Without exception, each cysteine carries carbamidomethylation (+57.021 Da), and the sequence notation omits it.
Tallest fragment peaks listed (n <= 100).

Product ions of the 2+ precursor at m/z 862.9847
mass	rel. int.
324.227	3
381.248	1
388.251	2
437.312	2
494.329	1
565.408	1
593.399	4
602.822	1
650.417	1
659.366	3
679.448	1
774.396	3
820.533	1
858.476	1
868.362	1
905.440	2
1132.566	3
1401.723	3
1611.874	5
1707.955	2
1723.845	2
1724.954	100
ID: IPIIGVGGIMN(deam)GVDAVAK (98%)
Formula: C77H133N19O23S; Precursor error: +0.3 ppm; From protein: Dihydroorotate dehydrogenase (quinone) (pyrD, B2UNA2); Residues: 294-311; Neutral mass: 1723.955 Da; Residues whose order the peaks leave open: P2-I3, G8-I9, G12-D14, A15-K18
Peak labels:
b3	324.227
int. PIIG	381.248
y4	388.251
b4	437.312
b5	494.329
a6	565.408
b6	593.399
b7	650.417
y7	659.366
y8	774.396
b9	820.533
y9	905.440
y12	1132.566
y15	1401.723
y17	1611.874
precursor	1724.954

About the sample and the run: Organism(s): Akkermansia muciniphila ATCC BAA-835. Sample details: strain: ATCC BAA-835; treatment: monoculture; medium: BHI base medium; material: cell pellet; time: 24 h. Enzymatic digestion was performed using trypsin. Data acquired on timsTOF Pro.